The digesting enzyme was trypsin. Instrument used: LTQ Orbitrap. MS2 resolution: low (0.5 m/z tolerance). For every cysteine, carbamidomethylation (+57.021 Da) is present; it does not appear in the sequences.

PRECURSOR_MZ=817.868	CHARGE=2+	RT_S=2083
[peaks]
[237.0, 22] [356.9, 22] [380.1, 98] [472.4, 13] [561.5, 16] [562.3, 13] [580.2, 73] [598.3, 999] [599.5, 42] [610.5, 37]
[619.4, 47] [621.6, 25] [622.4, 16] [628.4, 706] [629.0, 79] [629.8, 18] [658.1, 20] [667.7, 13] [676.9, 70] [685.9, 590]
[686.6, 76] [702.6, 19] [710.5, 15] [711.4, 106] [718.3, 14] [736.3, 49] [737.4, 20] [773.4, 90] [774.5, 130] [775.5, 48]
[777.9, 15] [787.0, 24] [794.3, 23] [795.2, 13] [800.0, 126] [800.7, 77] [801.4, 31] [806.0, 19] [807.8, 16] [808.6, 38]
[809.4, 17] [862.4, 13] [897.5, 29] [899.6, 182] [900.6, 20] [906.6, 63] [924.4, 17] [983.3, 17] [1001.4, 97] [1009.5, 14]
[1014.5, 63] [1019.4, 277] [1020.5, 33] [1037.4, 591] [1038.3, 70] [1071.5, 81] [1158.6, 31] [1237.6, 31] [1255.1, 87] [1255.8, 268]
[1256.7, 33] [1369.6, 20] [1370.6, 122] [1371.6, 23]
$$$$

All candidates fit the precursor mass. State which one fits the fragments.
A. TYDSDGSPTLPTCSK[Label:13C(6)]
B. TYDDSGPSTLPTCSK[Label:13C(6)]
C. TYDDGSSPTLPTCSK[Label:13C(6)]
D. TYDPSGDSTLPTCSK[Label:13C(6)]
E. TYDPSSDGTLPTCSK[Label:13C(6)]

D

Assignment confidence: 99%
Marked peaks:
- a2, 237.0
- b3, 380.1
- y5, 598.3
- y5 iso1, 599.5
- y12-H2O²⁺, 619.4
- y12²⁺, 628.4
- y13-H2O²⁺, 676.9
- y13²⁺, 685.9
- y6, 711.4
- b7, 736.3
- b7 iso1, 737.4
- y7-H2O, 794.3
- y7-H2O iso1, 795.2
- y8, 899.6
- y8 iso1, 900.6
- b9, 924.4
- y9, 1014.5
- b10-H2O, 1019.4
- b10-H2O iso1, 1020.5
- b10, 1037.4
- b10 iso1, 1038.3
- y10, 1071.5
- y11, 1158.6
- y12-H2O, 1237.6
- y12, 1255.8
- y12 iso1, 1256.7
- y13, 1370.6
- y13 iso1, 1371.6